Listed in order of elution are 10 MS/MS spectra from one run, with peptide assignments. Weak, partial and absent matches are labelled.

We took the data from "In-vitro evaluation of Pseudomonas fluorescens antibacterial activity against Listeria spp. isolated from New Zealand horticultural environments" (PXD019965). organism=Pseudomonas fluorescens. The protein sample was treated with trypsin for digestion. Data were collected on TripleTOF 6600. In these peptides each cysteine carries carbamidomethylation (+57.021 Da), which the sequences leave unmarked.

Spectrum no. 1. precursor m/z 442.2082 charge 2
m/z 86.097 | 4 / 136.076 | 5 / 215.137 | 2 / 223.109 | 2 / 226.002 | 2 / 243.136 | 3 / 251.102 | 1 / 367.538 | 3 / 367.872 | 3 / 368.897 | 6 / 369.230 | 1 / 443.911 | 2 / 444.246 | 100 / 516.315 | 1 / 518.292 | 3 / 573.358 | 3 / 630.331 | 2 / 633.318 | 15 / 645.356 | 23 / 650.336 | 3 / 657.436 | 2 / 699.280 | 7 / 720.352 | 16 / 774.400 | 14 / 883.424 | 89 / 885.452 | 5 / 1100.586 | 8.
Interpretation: YSDEITR
Est. probability: 0.90
Elemental formula: C37H58N10O15 | Error: -7.3 ppm | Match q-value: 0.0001
Explained peaks: 720.352 y6, 633.318 y5, 136.076 imm. Y, 86.097 imm. L/I, 518.292 y4, 223.109 a2, 251.102 b2

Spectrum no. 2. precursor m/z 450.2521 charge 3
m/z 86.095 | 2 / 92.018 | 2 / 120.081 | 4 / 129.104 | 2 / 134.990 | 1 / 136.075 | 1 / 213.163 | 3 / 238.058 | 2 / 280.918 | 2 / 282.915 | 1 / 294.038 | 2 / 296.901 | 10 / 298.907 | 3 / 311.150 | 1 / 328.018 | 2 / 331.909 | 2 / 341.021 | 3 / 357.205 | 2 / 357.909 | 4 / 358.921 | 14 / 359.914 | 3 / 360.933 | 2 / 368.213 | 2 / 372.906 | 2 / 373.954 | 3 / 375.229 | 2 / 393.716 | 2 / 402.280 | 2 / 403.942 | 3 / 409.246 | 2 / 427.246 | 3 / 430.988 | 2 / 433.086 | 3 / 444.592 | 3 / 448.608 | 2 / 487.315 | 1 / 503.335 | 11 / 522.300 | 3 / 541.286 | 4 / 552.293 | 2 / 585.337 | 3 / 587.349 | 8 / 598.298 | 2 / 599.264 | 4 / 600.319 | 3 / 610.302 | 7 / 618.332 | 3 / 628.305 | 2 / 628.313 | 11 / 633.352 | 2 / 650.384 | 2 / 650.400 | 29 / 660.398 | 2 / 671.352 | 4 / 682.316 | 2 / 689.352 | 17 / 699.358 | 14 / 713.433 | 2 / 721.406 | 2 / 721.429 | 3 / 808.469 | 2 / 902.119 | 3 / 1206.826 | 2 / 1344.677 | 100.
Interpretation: NRGVNSAFTVRK
Est. probability: 0.99
Elemental formula: C57H97N21O17 | Error: -2.0 ppm | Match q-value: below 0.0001
Explained peaks: 650.400 y5, 699.358 b7, 503.335 y4, 628.313 b6, 610.302 b6-H2O, 541.286 b5, 120.081 imm. F, 600.319 a6, 721.429 y6, 427.246 b4, 402.280 y3, 129.104 y1-H2O, 682.316 b7-NH3, 808.469 y7, 311.150 b3-NH3

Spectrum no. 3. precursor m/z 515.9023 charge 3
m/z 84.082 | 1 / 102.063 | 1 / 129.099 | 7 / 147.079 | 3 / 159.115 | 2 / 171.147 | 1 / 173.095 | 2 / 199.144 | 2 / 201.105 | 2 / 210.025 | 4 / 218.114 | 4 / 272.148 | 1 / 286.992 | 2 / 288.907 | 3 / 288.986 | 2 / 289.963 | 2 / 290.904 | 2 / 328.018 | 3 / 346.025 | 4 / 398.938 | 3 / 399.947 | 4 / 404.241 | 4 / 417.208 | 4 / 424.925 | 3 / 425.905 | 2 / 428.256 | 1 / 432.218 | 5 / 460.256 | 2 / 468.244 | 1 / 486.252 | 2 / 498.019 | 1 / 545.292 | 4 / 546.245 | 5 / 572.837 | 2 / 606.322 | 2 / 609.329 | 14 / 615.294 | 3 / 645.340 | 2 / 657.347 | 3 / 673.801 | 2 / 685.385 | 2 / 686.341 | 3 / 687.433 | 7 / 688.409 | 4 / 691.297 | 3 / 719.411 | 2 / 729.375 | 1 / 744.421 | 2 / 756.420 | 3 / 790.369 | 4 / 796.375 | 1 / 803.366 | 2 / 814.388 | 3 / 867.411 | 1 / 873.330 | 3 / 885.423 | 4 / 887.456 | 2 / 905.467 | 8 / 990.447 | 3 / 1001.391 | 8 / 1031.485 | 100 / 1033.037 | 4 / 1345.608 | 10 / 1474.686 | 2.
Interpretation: AEAFHSDDQIEQR
Est. probability: 0.90
Elemental formula: C64H96N20O25 | Error: -0.3 ppm | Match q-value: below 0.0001
Explained peaks: 1345.608 y11, 1001.391 b9, 432.218 y3, 990.447 y8, 873.330 b8

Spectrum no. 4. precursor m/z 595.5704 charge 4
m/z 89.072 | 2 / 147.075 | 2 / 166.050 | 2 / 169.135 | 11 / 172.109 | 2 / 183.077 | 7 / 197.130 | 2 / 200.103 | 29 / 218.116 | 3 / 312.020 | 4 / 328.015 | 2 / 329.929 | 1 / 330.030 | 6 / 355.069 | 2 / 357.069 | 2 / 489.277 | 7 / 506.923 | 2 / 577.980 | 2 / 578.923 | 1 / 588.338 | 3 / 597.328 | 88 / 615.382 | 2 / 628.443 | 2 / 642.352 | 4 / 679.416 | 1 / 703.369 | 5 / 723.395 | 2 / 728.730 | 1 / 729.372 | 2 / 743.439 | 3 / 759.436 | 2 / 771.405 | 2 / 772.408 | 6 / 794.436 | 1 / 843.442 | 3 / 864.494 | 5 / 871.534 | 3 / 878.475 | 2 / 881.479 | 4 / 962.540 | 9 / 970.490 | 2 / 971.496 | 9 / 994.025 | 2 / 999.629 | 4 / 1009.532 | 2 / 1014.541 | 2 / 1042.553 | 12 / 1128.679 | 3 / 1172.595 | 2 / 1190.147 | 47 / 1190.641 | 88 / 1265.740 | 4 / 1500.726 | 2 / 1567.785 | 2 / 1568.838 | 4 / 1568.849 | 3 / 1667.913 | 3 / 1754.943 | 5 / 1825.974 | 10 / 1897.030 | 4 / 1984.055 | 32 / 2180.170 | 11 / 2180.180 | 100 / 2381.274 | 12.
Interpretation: AQPVSAASVSSEHEKKQVEVLR
Est. probability: 0.99
Elemental formula: C101H171N31O35 | Error: -1.2 ppm | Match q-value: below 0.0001
Explained peaks: 1984.055 y18, 200.103 b2, 2180.170 y20, 1825.974 y16, 183.077 b2-NH3, 1754.943 y15, 1265.740 y10, 999.629 y8, 1568.838 y13, 1897.030 y17, 871.534 y7, 1667.913 y14, 743.439 y6, 1128.679 y9, 615.382 y5, 172.109 a2

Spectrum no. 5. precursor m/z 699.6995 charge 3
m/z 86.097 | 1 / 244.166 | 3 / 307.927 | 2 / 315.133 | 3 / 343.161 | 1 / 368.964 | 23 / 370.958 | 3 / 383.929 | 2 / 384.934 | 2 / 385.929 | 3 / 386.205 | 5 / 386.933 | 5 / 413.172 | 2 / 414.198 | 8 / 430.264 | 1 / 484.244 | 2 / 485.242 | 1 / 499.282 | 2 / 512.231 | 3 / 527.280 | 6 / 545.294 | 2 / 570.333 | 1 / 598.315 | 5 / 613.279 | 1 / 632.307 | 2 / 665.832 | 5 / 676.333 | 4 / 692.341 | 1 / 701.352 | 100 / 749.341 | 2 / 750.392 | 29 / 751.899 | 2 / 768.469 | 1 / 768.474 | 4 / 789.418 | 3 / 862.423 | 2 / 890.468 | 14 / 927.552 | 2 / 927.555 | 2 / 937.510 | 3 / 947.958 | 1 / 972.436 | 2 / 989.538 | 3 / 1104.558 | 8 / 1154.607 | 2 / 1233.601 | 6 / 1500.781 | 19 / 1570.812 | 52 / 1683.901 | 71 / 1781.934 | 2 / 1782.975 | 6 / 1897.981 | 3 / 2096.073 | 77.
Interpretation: AGADVIAPSAAMDGQVQAIRR
Est. probability: 0.90
Elemental formula: C87H149N29O29S | Error: -1.4 ppm | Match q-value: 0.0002
Explained peaks: 1683.901 y16, 1570.812 y15, 750.392 y14++, 414.198 b5, 527.280 b6, 1782.975 y17, 598.315 b7, 386.205 a5, 315.133 b4, 1897.981 y18, 927.552 y8, 86.097 imm. L/I, 343.161 internal-GADV

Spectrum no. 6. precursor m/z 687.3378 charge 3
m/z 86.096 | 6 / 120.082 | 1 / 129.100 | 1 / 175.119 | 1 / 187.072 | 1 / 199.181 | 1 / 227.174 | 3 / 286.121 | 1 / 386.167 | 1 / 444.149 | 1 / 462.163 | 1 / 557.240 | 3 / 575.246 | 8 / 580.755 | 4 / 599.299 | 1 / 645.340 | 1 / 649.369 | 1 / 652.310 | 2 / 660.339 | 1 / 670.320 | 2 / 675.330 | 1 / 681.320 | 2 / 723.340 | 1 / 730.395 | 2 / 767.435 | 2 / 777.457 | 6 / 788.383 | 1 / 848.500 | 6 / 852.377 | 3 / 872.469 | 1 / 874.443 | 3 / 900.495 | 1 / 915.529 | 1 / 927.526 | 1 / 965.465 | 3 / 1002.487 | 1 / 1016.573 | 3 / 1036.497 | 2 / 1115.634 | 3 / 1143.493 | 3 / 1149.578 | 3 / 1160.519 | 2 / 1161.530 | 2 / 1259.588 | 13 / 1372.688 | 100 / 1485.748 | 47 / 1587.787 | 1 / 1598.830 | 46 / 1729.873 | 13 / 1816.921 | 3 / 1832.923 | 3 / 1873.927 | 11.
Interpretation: ADGSMLLIVPEECRANER
Est. probability: 0.99
Elemental formula: C84H142N26O30S2 | Error: +4.3 ppm | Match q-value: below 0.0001
Explained peaks: 1372.688 y11, 1485.748 y12, 1598.830 y13, 1729.873 y14, 1259.588 y10, 1873.927 y16, 575.246 b6, 86.096 imm. L/I, 580.755 y9++, 1143.493 y9-NH3, 1816.921 y15, 227.174 internal-LL, 557.240 b6-H2O, 670.320 b7-H2O, 1161.530 y9 M+1, 1160.519 y9, 681.320 parent-H2O+++, 187.072 b2, 645.340 y5, 900.495 b9, 444.149 b5-H2O, 462.163 b5, 175.119 y1, 199.181 internal-LL-CO

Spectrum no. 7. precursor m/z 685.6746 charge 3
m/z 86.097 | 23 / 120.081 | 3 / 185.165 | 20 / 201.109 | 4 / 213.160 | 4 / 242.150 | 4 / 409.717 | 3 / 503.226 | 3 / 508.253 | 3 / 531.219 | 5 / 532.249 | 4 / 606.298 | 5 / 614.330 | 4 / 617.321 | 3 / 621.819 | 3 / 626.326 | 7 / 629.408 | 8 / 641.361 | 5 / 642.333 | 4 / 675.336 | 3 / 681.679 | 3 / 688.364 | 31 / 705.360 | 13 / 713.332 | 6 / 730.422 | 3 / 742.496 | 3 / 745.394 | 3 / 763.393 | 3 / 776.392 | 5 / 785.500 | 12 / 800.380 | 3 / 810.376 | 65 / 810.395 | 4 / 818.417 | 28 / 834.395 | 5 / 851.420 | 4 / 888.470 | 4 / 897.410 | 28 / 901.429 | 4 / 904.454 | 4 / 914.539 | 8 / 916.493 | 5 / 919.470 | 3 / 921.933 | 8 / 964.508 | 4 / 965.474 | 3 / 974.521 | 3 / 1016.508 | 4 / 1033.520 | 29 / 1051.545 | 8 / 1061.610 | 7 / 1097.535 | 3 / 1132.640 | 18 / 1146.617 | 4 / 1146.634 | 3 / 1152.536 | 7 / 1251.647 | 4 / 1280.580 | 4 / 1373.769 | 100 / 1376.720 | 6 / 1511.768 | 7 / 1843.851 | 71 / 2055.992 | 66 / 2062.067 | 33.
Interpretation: VIGNFMIQGGGFEPGM(ox)KEK
Est. probability: 0.90
Elemental formula: C91H143N23O27S2 | Error: +2.7 ppm
Explained peaks: 86.097 imm. L/I, 185.165 a2, 705.360 y6, 921.933 y17++, 1152.536 y11, 834.395 y7, 641.361 y6-CH4SO, 1280.580 y12, 213.160 b2, 120.081 imm. F

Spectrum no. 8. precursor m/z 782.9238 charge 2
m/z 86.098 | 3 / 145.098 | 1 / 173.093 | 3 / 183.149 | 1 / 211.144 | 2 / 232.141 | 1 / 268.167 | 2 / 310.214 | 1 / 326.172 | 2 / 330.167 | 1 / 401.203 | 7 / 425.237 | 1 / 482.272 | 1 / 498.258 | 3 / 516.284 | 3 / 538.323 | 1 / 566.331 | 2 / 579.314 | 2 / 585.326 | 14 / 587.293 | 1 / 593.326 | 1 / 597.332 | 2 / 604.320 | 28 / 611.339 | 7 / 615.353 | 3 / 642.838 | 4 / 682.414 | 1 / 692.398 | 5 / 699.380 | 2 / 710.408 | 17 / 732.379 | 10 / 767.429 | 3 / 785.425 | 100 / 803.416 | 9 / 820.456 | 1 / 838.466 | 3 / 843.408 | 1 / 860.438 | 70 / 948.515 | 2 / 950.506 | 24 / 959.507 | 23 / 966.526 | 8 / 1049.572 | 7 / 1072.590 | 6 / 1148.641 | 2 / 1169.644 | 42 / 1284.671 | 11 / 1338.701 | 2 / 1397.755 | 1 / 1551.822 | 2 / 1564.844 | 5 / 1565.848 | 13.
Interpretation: LTMAVVPLGENPPAR
Est. probability: 0.60
Alternatives: GPRTPRPANGRTER 0.15
More than one peptide fits the precursor and some of the fragments.
Explained peaks for the first candidate: 950.506 y9, 1049.572 y10, 1564.844 parent, 615.353 b6, 516.284 b5, 86.098 imm. L/I, 1148.641 y11

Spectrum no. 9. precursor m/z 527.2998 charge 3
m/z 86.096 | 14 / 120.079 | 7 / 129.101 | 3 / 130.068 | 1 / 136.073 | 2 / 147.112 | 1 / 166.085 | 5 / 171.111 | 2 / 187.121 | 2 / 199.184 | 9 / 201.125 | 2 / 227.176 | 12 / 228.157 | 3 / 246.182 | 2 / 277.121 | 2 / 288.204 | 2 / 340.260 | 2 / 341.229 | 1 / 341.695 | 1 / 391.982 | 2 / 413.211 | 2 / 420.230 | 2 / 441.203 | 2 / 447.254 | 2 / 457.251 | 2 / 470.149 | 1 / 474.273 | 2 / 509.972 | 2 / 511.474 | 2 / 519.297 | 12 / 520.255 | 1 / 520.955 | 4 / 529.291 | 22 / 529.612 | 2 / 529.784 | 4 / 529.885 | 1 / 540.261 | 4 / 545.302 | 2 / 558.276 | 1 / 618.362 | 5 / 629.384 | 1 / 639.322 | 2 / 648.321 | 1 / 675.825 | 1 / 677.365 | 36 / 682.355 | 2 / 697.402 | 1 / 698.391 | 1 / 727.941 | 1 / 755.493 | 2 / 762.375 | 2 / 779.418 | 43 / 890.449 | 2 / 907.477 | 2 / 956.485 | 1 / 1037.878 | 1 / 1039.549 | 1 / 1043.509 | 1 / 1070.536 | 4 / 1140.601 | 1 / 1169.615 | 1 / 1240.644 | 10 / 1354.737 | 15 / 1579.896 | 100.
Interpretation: LLLGLYQPHAGEIR
Est. probability: 0.99
Elemental formula: C73H118N20O19 | Error: -6.7 ppm | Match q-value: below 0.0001
Explained peaks: 1579.896 parent, 779.418 y7, 677.365 y12++, 86.096 imm. L/I, 227.176 b2, 1240.644 y11, 199.184 a2, 1070.536 y9, 907.477 y8, 545.302 y5, 288.204 y2, 682.355 y6, 890.449 y8-NH3, 474.273 y4, 136.073 imm. Y, 762.375 y7-NH3, 340.260 b3

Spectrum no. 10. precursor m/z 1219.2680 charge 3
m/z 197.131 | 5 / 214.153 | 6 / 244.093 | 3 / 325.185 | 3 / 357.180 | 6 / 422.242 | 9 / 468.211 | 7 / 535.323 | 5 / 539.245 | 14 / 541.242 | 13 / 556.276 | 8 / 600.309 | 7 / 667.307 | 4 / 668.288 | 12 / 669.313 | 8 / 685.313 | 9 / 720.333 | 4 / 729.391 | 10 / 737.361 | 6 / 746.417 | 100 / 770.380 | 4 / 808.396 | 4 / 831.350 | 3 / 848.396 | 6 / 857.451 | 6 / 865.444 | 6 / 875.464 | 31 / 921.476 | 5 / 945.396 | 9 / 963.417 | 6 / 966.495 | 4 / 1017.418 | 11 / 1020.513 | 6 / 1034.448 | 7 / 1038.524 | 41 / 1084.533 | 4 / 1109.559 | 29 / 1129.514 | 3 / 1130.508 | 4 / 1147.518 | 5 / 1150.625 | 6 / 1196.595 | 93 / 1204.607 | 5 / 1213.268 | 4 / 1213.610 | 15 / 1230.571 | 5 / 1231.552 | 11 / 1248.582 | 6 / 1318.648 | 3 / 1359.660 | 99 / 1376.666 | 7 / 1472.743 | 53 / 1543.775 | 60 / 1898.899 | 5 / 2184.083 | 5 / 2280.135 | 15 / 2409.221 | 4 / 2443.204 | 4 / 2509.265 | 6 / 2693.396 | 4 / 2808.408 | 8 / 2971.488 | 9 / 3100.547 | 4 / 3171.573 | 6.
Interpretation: QLDQAEYDALTKPSQNNPVALYSAYEPNLFQK
Est. probability: 0.99
Elemental formula: C164H247N41O54 | Error: -0.6 ppm | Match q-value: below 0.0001
Explained peaks: 746.417 y6, 1359.660 y11, 1196.595 y10, 1543.775 y13, 1472.743 y12, 1038.524 y8, 875.464 y7, 1109.559 y9, 2280.135 y20, 1213.610 parent-NH3+++, 539.245 b5-NH3, 668.288 b6-NH3, 1231.552 b11-NH3, 1017.418 b9-NH3, 729.391 y6-NH3, 422.242 y3, 945.396 b8-H2O, 685.313 b6, 2971.488 y26, 2808.408 y25, 556.276 b5, 468.211 b4-NH3, 1376.666 b12, 1034.448 b9, 2509.265 y22, 357.180 b3, 737.361 b13++, 857.451 y7-H2O, 963.417 b8, 1248.582 b11, 214.153 a2, 3171.573 y28, 1020.513 y8-H2O, 1230.571 b11-H2O, 1147.518 b10, 1898.899 b17-H2O, 197.131 internal-PV, 2184.083 b20, 1204.607 y21++, 535.323 y4, 667.307 b6-H2O, 1130.508 b10-NH3, 1213.268 parent-H2O+++, 2443.204 b22-NH3, 3100.547 y27, 2693.396 y24, 244.093 internal-DQ, 831.350 b7-NH3, 325.185 y5++, 1129.514 b10-H2O